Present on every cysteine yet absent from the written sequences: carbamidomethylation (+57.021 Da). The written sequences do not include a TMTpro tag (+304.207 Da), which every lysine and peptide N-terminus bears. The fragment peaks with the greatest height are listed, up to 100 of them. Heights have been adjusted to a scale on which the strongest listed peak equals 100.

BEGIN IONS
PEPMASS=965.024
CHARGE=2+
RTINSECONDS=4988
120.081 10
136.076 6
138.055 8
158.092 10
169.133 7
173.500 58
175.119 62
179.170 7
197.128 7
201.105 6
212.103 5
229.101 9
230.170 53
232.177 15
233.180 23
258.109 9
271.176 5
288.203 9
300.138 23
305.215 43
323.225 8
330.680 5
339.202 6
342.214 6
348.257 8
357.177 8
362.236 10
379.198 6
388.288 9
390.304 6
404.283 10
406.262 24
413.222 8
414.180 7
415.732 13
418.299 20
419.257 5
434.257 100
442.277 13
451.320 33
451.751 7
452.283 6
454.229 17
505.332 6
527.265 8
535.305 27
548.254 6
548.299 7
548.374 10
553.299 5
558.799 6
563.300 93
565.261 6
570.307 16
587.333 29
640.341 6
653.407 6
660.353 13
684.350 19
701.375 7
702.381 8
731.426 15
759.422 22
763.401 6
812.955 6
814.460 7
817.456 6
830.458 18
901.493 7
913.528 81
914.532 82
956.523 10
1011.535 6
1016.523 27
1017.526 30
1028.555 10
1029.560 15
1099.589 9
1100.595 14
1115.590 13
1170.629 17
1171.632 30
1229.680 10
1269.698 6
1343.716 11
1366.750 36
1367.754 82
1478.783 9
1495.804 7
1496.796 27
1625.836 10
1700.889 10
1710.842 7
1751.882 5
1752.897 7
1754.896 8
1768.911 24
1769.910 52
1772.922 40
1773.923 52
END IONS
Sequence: EEPVAADVINPMALR [confident]
Modified residues: only the fixed ones
Elemental formula: C78[13C]7H142N20[15N]2O26S
Theoretical neutral mass: 1928.0362 Da
Share of listed intensity explained: 51%
Bond coverage: 12 of 14
Source protein: U4/U6.U5 tri-snRNP-associated protein 1 (Sart1, Q5XIW8)
Residues: 148-162
Species: Rattus norvegicus
Measured neutral mass: 1928.033 Da
Fragment ions: {"y1": 175.119, "y2": 288.203, "y5": 587.333, "y6": 701.375, "y7": 814.460, "y8": 913.528, "y9": 1028.555, "y10": 1099.589, "y11": 1170.629, "y12": 1269.698, "y13": 1366.750, "y14": 1495.804, "b1": 434.257, "b2": 563.300, "b3": 660.353, "b4": 759.422, "b5": 830.458, "b6": 901.493, "b7": 1016.523, "b8": 1115.590, "y1-NH3": 158.092, "y2-NH3": 271.176, "y3-NH3": 342.214, "y5-NH3": 570.307, "y6-NH3": 684.350, "y9-NH3": 1011.535, "a1": 406.262, "a2": 535.305, "a4": 731.426, "internal AAD": 258.109, "internal PMA": 300.138, "internal PVAA": 339.202, "internal VAAD": 357.177, "internal PMAL": 413.222, "internal NPMA": 414.180, "internal PVAAD": 454.229, "internal PVAADV": 553.299, "tag ion": 305.215, "y8 M+1": 914.532, "b7 M+1": 1017.526}

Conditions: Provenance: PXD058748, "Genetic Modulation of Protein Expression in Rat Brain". Material from Rattus norvegicus was analysed. Experimental condition: material: whole brain. Peptides were generated by digestion with trypsin. Fragmentation by HCD; spectra measured on Orbitrap Fusion.